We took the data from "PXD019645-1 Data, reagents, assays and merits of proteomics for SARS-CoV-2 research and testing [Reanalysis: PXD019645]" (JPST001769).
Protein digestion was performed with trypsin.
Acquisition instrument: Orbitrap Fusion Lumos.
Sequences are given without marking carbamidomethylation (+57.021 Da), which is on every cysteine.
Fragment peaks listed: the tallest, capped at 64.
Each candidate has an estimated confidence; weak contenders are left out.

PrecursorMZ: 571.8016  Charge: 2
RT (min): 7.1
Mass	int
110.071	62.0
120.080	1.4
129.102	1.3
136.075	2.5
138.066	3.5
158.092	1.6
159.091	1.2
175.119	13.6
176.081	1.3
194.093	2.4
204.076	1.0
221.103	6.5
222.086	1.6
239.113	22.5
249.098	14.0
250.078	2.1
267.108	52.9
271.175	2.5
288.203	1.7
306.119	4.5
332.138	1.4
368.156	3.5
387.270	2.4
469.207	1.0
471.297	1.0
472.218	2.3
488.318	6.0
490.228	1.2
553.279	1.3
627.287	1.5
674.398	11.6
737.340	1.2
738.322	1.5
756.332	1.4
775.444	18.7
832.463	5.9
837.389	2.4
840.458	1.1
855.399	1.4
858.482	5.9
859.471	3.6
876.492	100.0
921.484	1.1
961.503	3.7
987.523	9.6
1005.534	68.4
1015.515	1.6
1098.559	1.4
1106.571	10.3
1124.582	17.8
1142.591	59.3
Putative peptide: HETTWTVLR
Probability: 0.99
Alternative assignments: none close
Modifications: none; Monoisotopic mass: 1141.5880 Da; Precursor mass error: +0.6 ppm; Backbone bonds with an ion: 8 of 8; Residues whose order the peaks leave open: none
What each peak is:
m/z 876.492: y7+
m/z 1005.534: y8+
m/z 110.071: imm(H)
m/z 1142.591: precursor+
m/z 267.108: b2+
m/z 239.113: a2+
m/z 775.444: y6+
m/z 249.098: b2-H2O+
m/z 175.119: y1+
m/z 674.398: y5+
m/z 987.523: y8-H2O+
m/z 488.318: y4+
m/z 858.482: y7-H2O+
m/z 859.471: y7-NH3+
m/z 368.156: b3+
m/z 271.175: y2-NH3+
m/z 837.389: b7-H2O+
m/z 387.270: y3+
m/z 288.203: y2+
m/z 158.092: y1-NH3+
m/z 738.322: b6-H2O+
m/z 756.332: b6+
m/z 855.399: b7+
m/z 490.228: internal-TTWT
m/z 159.091: imm(W)
m/z 469.207: b4+